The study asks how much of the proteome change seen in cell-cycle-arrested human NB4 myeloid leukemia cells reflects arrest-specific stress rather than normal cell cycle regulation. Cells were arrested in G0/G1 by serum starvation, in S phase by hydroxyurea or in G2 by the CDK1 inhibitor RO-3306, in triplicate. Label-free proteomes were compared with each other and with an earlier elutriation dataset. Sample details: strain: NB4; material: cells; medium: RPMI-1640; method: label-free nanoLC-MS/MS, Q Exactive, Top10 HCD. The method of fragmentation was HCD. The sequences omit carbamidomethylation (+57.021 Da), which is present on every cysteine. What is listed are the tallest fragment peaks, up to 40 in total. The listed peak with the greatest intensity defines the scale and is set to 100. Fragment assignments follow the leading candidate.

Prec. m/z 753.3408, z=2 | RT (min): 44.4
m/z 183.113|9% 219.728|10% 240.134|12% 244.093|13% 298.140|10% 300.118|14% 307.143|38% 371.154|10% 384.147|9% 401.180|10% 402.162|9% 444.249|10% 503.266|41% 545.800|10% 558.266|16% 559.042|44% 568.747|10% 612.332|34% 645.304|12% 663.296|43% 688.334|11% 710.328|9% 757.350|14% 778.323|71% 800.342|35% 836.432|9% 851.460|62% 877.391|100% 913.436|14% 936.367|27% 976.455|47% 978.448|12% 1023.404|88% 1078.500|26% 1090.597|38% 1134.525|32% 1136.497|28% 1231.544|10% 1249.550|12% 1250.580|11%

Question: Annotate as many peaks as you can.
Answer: y2 +CK at 307.143, y4 +PV at 503.266, y5 +C at 663.296, y6 +D at 778.323, y7 +V at 877.391, y8 +V at 976.455, y10 +GT at 1134.525, y11 +D at 1249.550, y11-18 at 1231.544, internal AGD at 244.093

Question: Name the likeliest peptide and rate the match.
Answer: GAAGDGTVVDCPVCK
Match probability: 0.99